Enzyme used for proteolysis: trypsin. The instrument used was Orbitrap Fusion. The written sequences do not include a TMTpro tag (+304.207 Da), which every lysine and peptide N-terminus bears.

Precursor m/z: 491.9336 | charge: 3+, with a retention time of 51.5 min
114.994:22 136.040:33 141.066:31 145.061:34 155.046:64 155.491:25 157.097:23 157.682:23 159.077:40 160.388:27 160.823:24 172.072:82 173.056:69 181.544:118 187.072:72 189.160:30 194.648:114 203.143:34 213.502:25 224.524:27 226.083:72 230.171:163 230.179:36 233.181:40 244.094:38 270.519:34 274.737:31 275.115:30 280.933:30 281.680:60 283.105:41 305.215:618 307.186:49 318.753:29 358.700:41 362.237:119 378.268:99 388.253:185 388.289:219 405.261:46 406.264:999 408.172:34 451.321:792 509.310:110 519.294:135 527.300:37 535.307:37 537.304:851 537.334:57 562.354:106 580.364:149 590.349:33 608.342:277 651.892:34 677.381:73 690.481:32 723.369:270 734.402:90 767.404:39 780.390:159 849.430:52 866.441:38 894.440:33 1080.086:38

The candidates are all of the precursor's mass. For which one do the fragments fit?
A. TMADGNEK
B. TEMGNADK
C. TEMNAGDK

Select A (TMADGNEK). Matching the b and y ions to the spectrum gives 8 for A, 4 for B and 4 for C.

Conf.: 0.99
Peak assignments:
ion	m/z
b1	406.264
b2	537.304
y1	451.321
whole tag	305.215
b3	608.342
b4	723.369
b5	780.390
y2	580.364
b2-H2O	519.294
a2	509.310
y2-H2O	562.354
a1	378.268
y4-NH3	734.402
internal-GN	172.072
y3-NH3	677.381
internal-AD	187.072
internal-NE-H2O	226.083
internal-DG	173.056
y2-H2O++	281.680
y5-NH3	849.430
internal-AD-CO	159.077
internal-NE	244.094
a6	866.441
internal-DG-CO	145.061
b6	894.440